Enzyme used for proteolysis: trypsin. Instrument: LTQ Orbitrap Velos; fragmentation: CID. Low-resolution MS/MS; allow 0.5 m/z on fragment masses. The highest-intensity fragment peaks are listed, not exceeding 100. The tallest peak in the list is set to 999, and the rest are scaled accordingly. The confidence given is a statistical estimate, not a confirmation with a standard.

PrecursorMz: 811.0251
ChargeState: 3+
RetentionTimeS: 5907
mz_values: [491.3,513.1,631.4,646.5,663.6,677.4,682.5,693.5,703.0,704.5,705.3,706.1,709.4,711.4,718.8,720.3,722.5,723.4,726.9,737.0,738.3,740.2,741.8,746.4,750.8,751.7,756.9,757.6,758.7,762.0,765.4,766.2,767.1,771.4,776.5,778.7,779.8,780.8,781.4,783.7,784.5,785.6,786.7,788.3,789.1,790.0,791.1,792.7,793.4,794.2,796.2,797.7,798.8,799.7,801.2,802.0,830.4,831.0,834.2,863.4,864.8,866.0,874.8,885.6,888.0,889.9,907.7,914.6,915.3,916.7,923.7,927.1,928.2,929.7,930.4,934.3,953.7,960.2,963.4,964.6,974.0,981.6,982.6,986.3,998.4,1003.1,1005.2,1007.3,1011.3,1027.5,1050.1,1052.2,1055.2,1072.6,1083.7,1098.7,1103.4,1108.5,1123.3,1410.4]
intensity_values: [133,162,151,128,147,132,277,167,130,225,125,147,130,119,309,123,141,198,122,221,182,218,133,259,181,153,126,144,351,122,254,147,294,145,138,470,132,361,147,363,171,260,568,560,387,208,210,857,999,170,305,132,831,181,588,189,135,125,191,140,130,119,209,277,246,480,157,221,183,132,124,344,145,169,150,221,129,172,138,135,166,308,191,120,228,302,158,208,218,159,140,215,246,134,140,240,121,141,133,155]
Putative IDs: not identified